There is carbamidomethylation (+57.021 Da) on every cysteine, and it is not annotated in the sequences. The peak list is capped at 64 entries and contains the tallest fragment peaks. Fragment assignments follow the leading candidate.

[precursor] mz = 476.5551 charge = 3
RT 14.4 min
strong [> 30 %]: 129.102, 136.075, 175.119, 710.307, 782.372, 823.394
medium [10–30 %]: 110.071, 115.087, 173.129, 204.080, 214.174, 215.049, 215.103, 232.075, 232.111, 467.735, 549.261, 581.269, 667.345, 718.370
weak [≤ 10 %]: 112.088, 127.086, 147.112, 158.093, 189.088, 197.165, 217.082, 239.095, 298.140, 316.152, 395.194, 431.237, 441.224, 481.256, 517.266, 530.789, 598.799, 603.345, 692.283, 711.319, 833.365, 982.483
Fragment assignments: 147.112 y1, 395.194 y3, 667.345 y6, 782.372 y7, 441.224 y8^2+, 982.483 y9, 549.261 y10^2+, 598.799 y11^2+, 232.075 b2, 129.102 y1-H2O, 603.345 y6-CH4SO, 718.370 y7-CH4SO, 204.080 a2
Interpretation: ACVDTVDSGKM[Oxidation]TK, probability 0.99
Mods: oxidation on M11
Chemical formula: C56H98N16O23S2
Explained intensity: 38%
Cleavages seen: 8 of 12
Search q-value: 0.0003
Protein match: Isocitrate dehydrogenase [NADP] (DPMN_020982, A0A9D4NM55)
Order taken from the database: A1-C2, S8-K10, M11-T12

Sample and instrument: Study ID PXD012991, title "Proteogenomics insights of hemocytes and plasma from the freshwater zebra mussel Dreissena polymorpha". Sample: Dreissena polymorpha. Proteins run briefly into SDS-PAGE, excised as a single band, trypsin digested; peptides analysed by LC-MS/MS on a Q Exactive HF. Proteolytic enzyme: trypsin.